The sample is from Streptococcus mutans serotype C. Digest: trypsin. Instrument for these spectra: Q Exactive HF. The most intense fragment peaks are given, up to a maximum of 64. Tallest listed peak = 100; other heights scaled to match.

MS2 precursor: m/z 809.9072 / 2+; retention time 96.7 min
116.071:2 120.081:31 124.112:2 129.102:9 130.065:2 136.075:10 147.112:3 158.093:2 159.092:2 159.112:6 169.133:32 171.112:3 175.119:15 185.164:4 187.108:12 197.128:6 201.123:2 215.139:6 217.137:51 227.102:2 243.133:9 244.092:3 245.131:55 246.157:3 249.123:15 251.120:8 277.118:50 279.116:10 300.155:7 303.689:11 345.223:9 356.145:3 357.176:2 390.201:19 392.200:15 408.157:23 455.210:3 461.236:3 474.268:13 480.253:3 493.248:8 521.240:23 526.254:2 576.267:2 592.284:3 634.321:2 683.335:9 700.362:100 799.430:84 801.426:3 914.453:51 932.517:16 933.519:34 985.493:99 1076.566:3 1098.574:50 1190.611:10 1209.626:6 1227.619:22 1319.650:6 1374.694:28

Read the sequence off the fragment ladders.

With m/z 809.9072 and charge 2+, the precursor has a neutral mass of 1617.800 Da.

y-ion series, C-terminus onward, starting at 19.018 (water plus a proton):
y1 175.119: +156.101 = R
y2 246.157: +71.038 = A
y3 345.223: +99.066 = V
y4 474.268: +129.045 = E
y6 700.362: +226.094 = a gap that could be E + P
y7 799.430: +99.068 = V
y8 914.453: +115.023 = D
y9 985.493: +71.040 = A
y10 1098.574: +113.081 = L/I
y11 1227.619: +129.045 = E
y12 1374.694: +147.075 = F
MH+ minus the last y ion: 244.11 = a gap that could be F + P, or L/I + M

b ions read from the N-terminal end; the starting point is a proton (1.007):
b2 245.131: +244.124 = a gap that could be F + P, or L/I + M
b3 392.200: +147.069 = F
b4 521.240: +129.040 = E
b5 634.321: +113.081 = L/I

Together the steps give {244.124}FELADV{226.094}EVAR, with each open stretch written as its mass. L is written for L/I.

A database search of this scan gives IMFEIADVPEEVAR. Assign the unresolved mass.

IM weighs 244.125, for the gap of 244.124.
PE weighs 226.095, for the gap of 226.094.
Calculated mass 1617.807 Da; observed 1617.800 Da.

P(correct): 99%
Fragment matches: y6 700.362, y9 985.493, y7 799.430, b2 245.131, a2 217.137, y8 914.453, internal FE 277.118, y10 1098.574, internal VP-CO 169.133, immonium F 120.081, y12 1374.694, b4 521.240, internal MFE 408.157, y11 1227.619, internal FEI 390.201, internal FE-CO 249.123, b3 392.200, y1 175.119, y4 474.268, internal MF 279.116, internal EI 243.133, y3 345.223, y6-NH3 683.335, y9 2+ 493.248, internal MF-CO 251.120, internal IAD 300.155, internal EI-CO 215.139, y11-H2O 1209.626, internal VP 197.128, internal VPEE 455.210, internal VA 171.112, internal PEE 356.145, internal FEIA 461.236, y2 246.157, b5 634.321, internal PE 227.102, y1-NH3 158.093